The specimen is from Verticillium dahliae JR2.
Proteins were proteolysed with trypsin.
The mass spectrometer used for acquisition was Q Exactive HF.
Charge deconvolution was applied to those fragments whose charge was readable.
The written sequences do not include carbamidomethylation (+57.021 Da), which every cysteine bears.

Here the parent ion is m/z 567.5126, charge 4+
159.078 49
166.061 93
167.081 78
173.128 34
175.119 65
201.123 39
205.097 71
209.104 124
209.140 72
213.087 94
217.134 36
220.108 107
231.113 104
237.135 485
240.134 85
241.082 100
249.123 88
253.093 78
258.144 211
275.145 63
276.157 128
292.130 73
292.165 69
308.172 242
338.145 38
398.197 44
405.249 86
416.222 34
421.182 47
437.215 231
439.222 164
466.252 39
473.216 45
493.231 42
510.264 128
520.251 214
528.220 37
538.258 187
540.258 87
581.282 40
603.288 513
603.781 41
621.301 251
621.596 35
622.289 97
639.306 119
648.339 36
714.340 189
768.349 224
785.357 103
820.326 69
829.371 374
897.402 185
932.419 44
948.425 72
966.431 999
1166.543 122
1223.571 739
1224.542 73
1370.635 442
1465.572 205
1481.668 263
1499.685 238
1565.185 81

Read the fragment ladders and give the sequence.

Precursor m/z 567.5126 at 4+ works out to 2266.021 Da neutral mass.

y ions, from the C-terminus, starting at water plus a proton (19.018):
y2 276.157: +257.139 = a gap (could be E + K, or R + T, in either order)
y3 439.222: +163.065 = Y
y4 510.264: +71.042 = A
y6 714.340: +204.076 = a gap (could be F + G, or G + M(+15.99), in either order)
y7 829.371: +115.031 = D
y8 966.431: +137.060 = H
y10 1166.543: +200.112 = a gap (could be L/I + S, or T + V, in either order)
y11 1223.571: +57.028 = G
y12 1370.635: +147.064 = F
y13 1499.685: +129.050 = E
From the last y ion up to MH+: 767.34 = a gap, not read here

Starting from a proton (1.007), the b series reads from the N-terminus:
b2 237.135: +236.128 = a gap (could be H + V, in either order)
b3 308.172: +71.037 = A
b4 437.215: +129.043 = E
b5 538.258: +101.043 = T
b6 639.306: +101.048 = T
b7 768.349: +129.043 = E
b8 897.402: +129.053 = E

That gives <gap 236.128>AETTEEFG<gap 200.112>HD<gap 204.076>AY<gap 257.139>; these steps do not settle the rest.

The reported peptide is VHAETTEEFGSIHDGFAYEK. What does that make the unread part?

Gap 236.128 -> VH (236.127)
Gap 200.112 -> SI (200.116)
Gap 204.076 -> GF (204.090)
Gap 257.139 -> EK (257.138)
The whole peptide comes to 2266.018 Da, against 2266.021 measured.

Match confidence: 99%
Annotated peaks: 173.13 [internal-SI-CO], 201.12 [internal-SI], 205.10 [internal-FG], 209.10 [internal-HA], 209.14 [a2], 237.14 [b2], 253.09 [internal-HD], 258.14 [y2-H2O], 276.16 [y2], 292.13 [internal-FGS], 308.17 [b3], 338.15 [internal-HAE], 437.22 [b4], 439.22 [y3], 493.23 [y4-NH3], 510.26 [y4], 520.25 [b5-H2O], 538.26 [b5], 540.26 [y9^2], 603.29 [y11-H2O^2], 603.78 [y11-NH3^2], 621.30 [b6-H2O], 639.31 [b6], 714.34 [y6], 768.35 [b7], 829.37 [y7], 897.40 [b8], 948.43 [y8-H2O], 966.43 [y8], 1166.54 [y10], 1223.57 [y11], 1370.64 [y12], 1481.67 [y13-H2O], 1499.69 [y13]